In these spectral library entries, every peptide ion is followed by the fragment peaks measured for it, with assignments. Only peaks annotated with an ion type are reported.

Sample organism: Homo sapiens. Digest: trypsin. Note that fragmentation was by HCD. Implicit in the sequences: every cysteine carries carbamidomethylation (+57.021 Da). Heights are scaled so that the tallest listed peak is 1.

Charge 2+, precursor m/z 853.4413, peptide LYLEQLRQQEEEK
(129.102 : 0.41) = y1-H2O; (130.086 : 0.29) = y1-NH3; (136.076 : 0.45) = immonium Y; (147.113 : 0.50) = y1; (215.139 : 0.21) = internal LE-CO; (243.135 : 0.20) = internal LE; (249.160 : 0.72) = a2; (258.144 : 0.47) = y2-H2O; (276.156 : 0.42) = y2; (277.155 : 1.00) = b2
(387.189 : 0.29) = y3-H2O; (390.240 : 0.19) = b3; (405.201 : 0.27) = y3; (534.244 : 0.17) = y4; (715.368 : 0.61) = y11(2+); (796.906 : 0.19) = y12(2+); (844.934 : 0.43) = precursor-NH3(2+); (946.457 : 0.21) = y7; (1059.531 : 0.18) = y8; (1187.601 : 0.19) = y9
(1301.681 : 0.35) = b10; (1316.640 : 0.22) = y10; (1430.739 : 0.52) = b11; (1559.750 : 0.24) = b12
Match confidence: 99%